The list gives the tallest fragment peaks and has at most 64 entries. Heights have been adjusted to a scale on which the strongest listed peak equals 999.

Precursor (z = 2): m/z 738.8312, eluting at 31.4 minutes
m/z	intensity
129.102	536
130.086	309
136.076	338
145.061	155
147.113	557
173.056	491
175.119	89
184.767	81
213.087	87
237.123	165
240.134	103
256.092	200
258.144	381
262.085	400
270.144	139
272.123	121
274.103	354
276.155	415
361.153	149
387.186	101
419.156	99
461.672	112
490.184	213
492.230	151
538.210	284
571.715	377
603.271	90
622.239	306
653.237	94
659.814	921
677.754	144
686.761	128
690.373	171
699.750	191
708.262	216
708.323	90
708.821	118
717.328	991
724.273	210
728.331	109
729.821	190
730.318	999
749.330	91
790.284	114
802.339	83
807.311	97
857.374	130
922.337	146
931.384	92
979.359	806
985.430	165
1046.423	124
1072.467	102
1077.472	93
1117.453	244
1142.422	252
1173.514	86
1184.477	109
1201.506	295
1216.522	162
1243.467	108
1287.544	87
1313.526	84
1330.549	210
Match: (carb)-DLQGRDEQSEEK
Confidence: 0.75
Ion assignments:
129.102: y1-H2O
130.086: y1-NH3
147.113: y1
258.144: y2-H2O
272.123: b2
276.155: y2
387.186: y3-H2O
492.230: y4
603.271: y10++
659.814: y11++
728.331: b6
729.821: precursor-H2O++
730.318: precursor-NH3++
749.330: y6
857.374: b7
985.430: b8
1072.467: b9
1077.472: y9
1173.514: a10
1184.477: b10-NH3
1201.506: b10
1313.526: b11-NH3
1330.549: b11

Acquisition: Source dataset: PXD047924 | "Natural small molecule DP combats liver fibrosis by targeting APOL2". Species: Homo sapiens. Cleavage enzyme: trypsin. Instrument: Q Exactive (fragmentation by HCD).